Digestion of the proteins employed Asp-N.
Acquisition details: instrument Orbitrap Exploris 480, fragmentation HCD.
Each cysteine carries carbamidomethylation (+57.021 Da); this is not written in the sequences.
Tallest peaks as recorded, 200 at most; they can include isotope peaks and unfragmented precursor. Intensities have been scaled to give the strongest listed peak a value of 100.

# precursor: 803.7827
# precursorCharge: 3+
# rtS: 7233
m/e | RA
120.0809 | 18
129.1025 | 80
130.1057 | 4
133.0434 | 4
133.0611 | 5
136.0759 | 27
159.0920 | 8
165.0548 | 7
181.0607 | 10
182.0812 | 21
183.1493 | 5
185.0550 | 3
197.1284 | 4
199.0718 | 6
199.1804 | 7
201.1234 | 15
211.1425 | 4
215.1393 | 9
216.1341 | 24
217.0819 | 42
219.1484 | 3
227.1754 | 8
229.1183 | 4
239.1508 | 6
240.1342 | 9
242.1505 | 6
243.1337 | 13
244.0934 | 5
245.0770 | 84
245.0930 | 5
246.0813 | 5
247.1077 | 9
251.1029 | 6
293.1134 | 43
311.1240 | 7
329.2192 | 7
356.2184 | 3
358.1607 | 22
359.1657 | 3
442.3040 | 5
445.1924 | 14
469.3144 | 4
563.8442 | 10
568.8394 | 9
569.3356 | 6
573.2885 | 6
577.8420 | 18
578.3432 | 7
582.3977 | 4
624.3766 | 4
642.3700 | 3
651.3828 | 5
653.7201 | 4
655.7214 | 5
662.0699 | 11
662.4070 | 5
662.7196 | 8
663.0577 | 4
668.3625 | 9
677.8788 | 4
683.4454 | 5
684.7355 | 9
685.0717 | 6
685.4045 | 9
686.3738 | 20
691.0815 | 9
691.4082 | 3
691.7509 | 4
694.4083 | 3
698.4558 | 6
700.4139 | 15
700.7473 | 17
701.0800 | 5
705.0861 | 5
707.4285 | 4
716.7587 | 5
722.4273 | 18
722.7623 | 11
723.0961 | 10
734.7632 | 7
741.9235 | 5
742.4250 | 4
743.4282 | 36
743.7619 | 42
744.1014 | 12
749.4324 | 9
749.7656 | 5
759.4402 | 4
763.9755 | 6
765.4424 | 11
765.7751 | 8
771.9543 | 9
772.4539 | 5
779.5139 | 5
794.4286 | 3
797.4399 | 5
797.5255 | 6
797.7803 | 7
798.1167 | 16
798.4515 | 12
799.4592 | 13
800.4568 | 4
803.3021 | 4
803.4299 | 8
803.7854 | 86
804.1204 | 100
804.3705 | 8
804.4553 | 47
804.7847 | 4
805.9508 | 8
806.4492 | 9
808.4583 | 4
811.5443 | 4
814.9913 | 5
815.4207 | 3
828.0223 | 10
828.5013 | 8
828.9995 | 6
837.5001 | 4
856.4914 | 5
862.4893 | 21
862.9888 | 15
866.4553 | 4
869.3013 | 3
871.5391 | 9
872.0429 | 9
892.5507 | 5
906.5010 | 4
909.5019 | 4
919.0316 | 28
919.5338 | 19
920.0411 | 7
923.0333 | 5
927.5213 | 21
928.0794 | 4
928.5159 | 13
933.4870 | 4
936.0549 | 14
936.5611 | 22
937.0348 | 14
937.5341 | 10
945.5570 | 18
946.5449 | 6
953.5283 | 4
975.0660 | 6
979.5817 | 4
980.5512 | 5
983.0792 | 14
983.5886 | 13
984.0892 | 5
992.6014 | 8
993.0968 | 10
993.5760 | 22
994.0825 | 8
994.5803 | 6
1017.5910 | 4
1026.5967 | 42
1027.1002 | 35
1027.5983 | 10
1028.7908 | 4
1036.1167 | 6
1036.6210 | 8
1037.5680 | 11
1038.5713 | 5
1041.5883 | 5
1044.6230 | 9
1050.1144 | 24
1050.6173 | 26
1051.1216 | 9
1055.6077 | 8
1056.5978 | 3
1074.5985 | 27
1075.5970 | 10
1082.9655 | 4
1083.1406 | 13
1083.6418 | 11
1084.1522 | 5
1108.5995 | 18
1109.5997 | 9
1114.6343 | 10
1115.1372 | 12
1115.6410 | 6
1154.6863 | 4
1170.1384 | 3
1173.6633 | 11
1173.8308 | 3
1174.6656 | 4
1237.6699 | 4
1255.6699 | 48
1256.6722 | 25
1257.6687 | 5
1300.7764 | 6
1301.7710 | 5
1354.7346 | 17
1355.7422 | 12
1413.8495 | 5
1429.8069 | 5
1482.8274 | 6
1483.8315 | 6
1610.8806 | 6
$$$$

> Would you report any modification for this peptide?
No reportable modification.

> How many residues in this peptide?
20 amino acid residues.

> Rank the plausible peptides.
#1 DELSKIIQKVFASRKELLEY (99%)

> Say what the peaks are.
120.0809 [F immonium], 136.0759 [Y immonium], 182.0812 [y1], 199.1804 [int. II-CO], 201.1234 [int. LS], 215.1393 [int. EL-CO], 216.1341 [int. SK], 217.0819 [a2], 227.1754 [int. II], 242.1505 [int. IQ], 243.1337 [int. EL], 245.0770 [b2], 246.0813 [b2+i], 293.1134 [y2-H2O], 311.1240 [y2], 329.2192 [int. LSK], 356.2184 [int. ELL], 358.1607 [b3], 359.1657 [b3+i], 442.3040 [int. LSKI], 445.1924 [b4], 469.3144 [int. IQKV], 568.8394 [b10-H2O^2], 569.3356 [b10-H2O^2+i], 573.2885 [b5], 577.8420 [b10^2], 578.3432 [b10^2+i], 642.3700 [b11-H2O^2], 651.3828 [b11^2], 668.3625 [b6-H2O], 677.8788 [y11^2], 684.7355 [y17^3], 685.0717 [y17^3+i], 685.4045 [y17^3+2i], 686.3738 [b6], 722.4273 [y18^3], 722.7623 [y18^3+i], 723.0961 [y18^3+2i], 741.9235 [y12^2], 742.4250 [y12^2+i], 765.4424 [y19^3], 765.7751 [y19^3+i], 794.4286 [y6], 797.4399 [y13-NH3^2], 798.1167 [precursor-NH3^3], 798.4515 [precursor-NH3^3+i], 799.4592 [b7], 800.4568 [b7+i], 803.7854 [precursor^3], 804.1204 [precursor^3+i], 804.4553 [precursor^3+2i], 804.7847 [precursor^3+3i], 805.9508 [y13^2], 806.4492 [y13^2+i], 808.4583 [b14^2], 862.4893 [y14^2], 862.9888 [y14^2+i], 909.5019 [b8-H2O], 919.0316 [y15^2], 919.5338 [y15^2+i], 920.0411 [y15^2+2i], 927.5213 [b8], 937.0348 [b16^2], 937.5341 [b16^2+i], 983.0792 [y16^2], 983.5886 [y16^2+i], 984.0892 [y16^2+2i], 993.5760 [b17^2], 994.0825 [b17^2+i], 994.5803 [b17^2+2i], 1017.5910 [y17-H2O^2], 1026.5967 [y17^2], 1027.1002 [y17^2+i], 1027.5983 [y17^2+2i], 1037.5680 [y8], 1038.5713 [y8+i], 1050.1144 [b18^2], 1050.6173 [b18^2+i], 1051.1216 [b18^2+2i], 1055.6077 [b9], 1083.1406 [y18^2], 1083.6418 [y18^2+i], 1084.1522 [y18^2+2i], 1108.5995 [y9], 1109.5997 [y9+i], 1114.6343 [b19^2], 1115.1372 [b19^2+i], 1115.6410 [b19^2+2i], 1154.6863 [b10], 1237.6699 [y10-H2O], 1255.6699 [y10], 1256.6722 [y10+i], 1257.6687 [y10+2i], 1354.7346 [y11], 1355.7422 [y11+i], 1482.8274 [y12], 1483.8315 [y12+i], 1610.8806 [y13]